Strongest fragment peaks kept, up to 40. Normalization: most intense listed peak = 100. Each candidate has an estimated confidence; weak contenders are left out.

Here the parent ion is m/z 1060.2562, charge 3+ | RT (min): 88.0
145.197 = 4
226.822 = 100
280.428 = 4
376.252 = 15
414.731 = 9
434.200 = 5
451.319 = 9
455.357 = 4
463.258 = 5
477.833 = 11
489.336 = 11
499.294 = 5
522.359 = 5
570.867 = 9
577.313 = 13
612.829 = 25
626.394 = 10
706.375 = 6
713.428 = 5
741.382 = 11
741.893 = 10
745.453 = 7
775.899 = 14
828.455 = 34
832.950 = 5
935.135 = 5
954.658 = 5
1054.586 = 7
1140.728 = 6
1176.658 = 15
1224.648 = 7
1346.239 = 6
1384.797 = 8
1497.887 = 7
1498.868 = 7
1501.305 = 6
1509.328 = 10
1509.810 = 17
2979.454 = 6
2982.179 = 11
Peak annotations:
451.32 → y1
522.36 → y2
954.66 → y3
477.83 → y3 2+
1140.73 → y5
570.87 → y5 2+
1384.80 → y7
1497.89 → y8
376.25 → b1
489.34 → b2
626.39 → b3
713.43 → b4
828.46 → b5
414.73 → b5 2+
463.26 → b6 2+
577.31 → b8 2+
1224.65 → b9
612.83 → b9 2+
741.38 → b11 2+
775.90 → b12-H2O 2+
1054.59 → prec-NH3 3+
Peptide: [TMTpro]-ALHSDPVEAWASIIEDADK[TMTpro]AK[TMTpro]
How sure: almost certain
Other contenders: none in contention
Mods: a TMTpro tag on the N-terminus, a TMTpro tag on K19 and a TMTpro tag on K21; Error: -0.8 ppm; Intensity explained: 49%; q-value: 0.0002; Residues the ladder does not order: V7-E8, W10-A11, S12-I13, E15-D16, A17-D18

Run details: The proteins were cleaved with trypsin. The spectra were recorded on Orbitrap Fusion Lumos.